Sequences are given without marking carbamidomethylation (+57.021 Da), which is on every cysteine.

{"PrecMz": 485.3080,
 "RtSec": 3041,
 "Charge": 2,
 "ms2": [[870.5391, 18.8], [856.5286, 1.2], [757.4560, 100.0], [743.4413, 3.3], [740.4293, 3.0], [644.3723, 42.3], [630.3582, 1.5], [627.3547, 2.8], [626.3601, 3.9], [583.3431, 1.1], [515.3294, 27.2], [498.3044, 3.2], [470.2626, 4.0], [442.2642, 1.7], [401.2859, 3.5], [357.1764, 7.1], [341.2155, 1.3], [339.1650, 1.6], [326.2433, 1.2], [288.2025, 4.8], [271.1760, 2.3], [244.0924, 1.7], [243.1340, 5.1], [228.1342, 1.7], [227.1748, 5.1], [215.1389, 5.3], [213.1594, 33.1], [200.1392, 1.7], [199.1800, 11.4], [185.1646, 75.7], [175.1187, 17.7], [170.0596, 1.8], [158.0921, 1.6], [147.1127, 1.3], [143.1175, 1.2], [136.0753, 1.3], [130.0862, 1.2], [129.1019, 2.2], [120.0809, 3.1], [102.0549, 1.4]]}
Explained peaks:
y1	175.12
y2	288.20
y3	401.29
y4	515.33
y5	644.37
y6	757.46
y7	870.54
b2	213.16
b3	326.24
y1-NH3	158.09
y2-NH3	271.18
y4-NH3	498.30
y5-H2O	626.36
y6-NH3	740.43
a2	185.16
internal LL-CO	199.18
internal NL-CO	200.14
internal LE-CO	215.14
internal LL	227.17
internal NL	228.13
internal LE	243.13
internal EN	244.09
internal LEN-H2O	339.17
internal NLL	341.22
internal LEN	357.18
internal LLEN	470.26
Imm-E	102.05
Hits: {"VLLENLLR": 0.99}
Calculated mass: 968.6019 Da
Precursor mass error: -0.4 ppm
Cleavages seen: 7 of 7
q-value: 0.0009
Measured neutral mass: 968.601 Da

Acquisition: The peptides come from proteins digested with trypsin. MS instrument: Q Exactive.